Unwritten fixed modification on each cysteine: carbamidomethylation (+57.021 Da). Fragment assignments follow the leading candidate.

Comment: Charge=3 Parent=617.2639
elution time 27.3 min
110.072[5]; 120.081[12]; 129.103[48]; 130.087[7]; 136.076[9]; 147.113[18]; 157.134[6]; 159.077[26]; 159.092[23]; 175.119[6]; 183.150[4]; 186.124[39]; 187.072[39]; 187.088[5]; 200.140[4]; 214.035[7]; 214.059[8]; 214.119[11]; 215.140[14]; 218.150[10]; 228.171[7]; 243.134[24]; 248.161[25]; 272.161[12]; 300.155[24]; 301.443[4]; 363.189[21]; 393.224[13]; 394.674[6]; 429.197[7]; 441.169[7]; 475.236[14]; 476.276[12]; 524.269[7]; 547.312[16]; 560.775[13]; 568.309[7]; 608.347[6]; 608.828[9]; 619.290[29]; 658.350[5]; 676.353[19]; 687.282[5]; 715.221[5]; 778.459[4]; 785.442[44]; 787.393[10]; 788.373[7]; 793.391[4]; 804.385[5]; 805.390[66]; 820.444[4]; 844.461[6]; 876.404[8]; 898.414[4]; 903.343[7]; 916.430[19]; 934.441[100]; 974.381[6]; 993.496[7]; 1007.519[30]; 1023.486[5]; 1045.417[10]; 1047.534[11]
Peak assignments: imm(H) = 110.072, y1-H2O = 129.103, y1-NH3 = 130.087, y1 = 147.113, imm(W) = 159.092, y2-H2O = 200.140, y2 = 218.150, y7-NH3++ = 394.674, y4 = 475.236, y6 = 619.290, b6-H2O = 715.221, y8 = 876.404, b8 = 903.343, b9 = 974.381, b10 = 1045.417
ID: SHCCSTLGAAWGSPCAK, probability 90%
Mods: only the fixed ones; Formula: C75H116N24O25S3; Share of listed intensity explained: 21%; Cleavages seen: 7 of 16; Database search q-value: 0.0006; Protein match: Fibrillin-1 (fbn1, A0AC58HW06); Measured neutral mass: 1848.770 Da; Residues whose order the peaks leave open: S1-G8, G12-S13, P14-C15
Likely also present: DAIEQEAIDTK (2+, m/z 616.80): b2 = 187.072, y2 = 248.161, b3 = 300.155, y3 = 363.189, b4 = 429.197, y5 = 547.312, y6 = 676.353

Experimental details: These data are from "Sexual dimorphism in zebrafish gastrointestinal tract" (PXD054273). Organism: Danio rerio. Sample details: material: gastrointestinal tract. The enzyme used for digestion was trypsin. The measurements used Q Exactive HF as the mass spectrometer and HCD for fragmentation.